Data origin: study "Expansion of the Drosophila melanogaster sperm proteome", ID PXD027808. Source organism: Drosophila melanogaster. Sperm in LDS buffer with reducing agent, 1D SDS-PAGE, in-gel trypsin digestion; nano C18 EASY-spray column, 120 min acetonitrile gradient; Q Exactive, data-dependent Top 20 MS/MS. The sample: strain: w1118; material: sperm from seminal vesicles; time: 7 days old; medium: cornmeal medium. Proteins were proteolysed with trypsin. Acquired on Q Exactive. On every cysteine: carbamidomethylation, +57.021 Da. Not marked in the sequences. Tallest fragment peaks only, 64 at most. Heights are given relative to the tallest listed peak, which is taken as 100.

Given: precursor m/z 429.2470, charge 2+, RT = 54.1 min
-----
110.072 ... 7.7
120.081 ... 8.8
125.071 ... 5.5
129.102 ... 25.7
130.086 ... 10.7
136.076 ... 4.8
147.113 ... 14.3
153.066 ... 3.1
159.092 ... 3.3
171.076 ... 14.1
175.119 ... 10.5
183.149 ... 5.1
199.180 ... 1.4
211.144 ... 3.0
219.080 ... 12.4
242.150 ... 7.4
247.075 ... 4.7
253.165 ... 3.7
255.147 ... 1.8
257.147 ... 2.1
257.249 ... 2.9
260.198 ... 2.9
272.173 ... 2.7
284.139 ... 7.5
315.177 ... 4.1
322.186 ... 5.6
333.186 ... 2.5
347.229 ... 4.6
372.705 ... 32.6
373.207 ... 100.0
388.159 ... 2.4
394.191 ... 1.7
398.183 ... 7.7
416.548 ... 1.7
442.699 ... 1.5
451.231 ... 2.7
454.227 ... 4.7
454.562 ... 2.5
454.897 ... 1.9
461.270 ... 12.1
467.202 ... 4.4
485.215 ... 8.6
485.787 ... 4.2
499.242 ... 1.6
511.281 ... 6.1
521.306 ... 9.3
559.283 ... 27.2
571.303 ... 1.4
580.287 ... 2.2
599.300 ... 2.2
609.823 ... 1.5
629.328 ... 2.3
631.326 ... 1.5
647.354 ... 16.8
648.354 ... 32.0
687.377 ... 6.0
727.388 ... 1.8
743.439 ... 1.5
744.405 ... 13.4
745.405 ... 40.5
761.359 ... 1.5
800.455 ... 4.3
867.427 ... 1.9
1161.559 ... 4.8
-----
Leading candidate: IPWNSLK
Reliability: confident, 99%
Molecular formula: C41H64N10O10 | Theoretical neutral mass: 856.4807 Da | Error: -1.4 ppm | Intensity explained: 31% | Bond coverage: 6 of 6 | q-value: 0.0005 | Precursor neutral mass: 856.479 Da
Explained peaks: 129.10: y1-H2O, 130.09: y1-NH3, 147.11: y1, 159.09: W immonium, 183.15: a2, 211.14: b2, 260.20: y2, 315.18: y5-H2O++, 347.23: y3, 372.71: y6++, 388.16: int(WNS), 398.18: int(PWN), 461.27: y4, 485.22: int(PWNS), 580.29: b5-H2O, 647.35: y5, 744.41: y6